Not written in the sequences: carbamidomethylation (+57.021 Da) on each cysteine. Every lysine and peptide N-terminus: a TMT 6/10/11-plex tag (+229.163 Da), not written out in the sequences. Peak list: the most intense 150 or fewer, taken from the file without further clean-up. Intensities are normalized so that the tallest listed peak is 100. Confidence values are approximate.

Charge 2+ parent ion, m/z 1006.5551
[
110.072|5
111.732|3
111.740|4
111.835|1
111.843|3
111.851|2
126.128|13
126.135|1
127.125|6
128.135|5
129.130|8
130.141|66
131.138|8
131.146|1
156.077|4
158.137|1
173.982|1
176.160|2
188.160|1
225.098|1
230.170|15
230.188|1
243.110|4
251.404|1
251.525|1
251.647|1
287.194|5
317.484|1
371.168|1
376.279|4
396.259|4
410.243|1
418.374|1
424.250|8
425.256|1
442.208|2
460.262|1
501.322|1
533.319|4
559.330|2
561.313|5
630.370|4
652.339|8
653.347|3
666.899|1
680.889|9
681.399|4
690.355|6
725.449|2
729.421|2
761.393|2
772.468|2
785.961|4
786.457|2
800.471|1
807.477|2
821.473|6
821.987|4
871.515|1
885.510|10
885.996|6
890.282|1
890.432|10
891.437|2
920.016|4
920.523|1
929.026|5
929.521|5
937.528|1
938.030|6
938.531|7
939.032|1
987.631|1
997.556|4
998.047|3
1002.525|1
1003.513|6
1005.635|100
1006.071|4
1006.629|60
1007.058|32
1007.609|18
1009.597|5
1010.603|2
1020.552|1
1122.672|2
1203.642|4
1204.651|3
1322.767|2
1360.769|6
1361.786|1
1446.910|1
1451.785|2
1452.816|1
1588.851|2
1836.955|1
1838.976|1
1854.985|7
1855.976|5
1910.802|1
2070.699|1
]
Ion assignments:
156.077 → y1
243.110 → y2
371.168 → y3
442.208 → y4
652.339 → y6
1009.597 → y7
1122.672 → y8
1322.767 → y10
1451.785 → y11
1588.851 → y12
287.194 → b1
424.250 → b2
561.313 → b3
690.355 → b4
761.393 → b5
890.432 → b6
1003.513 → b7
1360.769 → b8
680.889 → b8²⁺
729.421 → b9²⁺
785.961 → b10²⁺
821.473 → b11²⁺
885.510 → b12²⁺
929.026 → b13²⁺
225.098 → y2-H2O
920.016 → b13-H2O²⁺
396.259 → a2
533.319 → a3
997.556 → p-H2O²⁺
410.243 → int. PLAQ
110.072 → imm(H)
230.170 → intact tag
126.128 → reporter ion
126.135 → reporter ion
127.125 → reporter ion
128.135 → reporter ion
129.130 → reporter ion
130.141 → reporter ion
131.138 → reporter ion
131.146 → reporter ion
425.256 → b2 isotope
653.347 → y6 isotope
786.457 → b10²⁺ isotope
891.437 → b6 isotope
920.523 → b13-H2O²⁺ isotope
929.521 → b13²⁺ isotope
1010.603 → y7 isotope
Likeliest peptide: GHHEAEIKPLAQSH (moderate) / GHHEAELKPLAQSH (very weak)

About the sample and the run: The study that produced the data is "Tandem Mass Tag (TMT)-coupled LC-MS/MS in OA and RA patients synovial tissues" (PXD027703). Species of origin: Homo sapiens. Conditions of this sample: run type: fraction series; material: synovial tissue; mixed groups: rheumatoid arthritis pools and osteoarthritis pools; extract: high pH reversed-phase peptide fraction. Protease used: trypsin. The peptide ions were fragmented by HCD; the mass spectrometer was Q Exactive.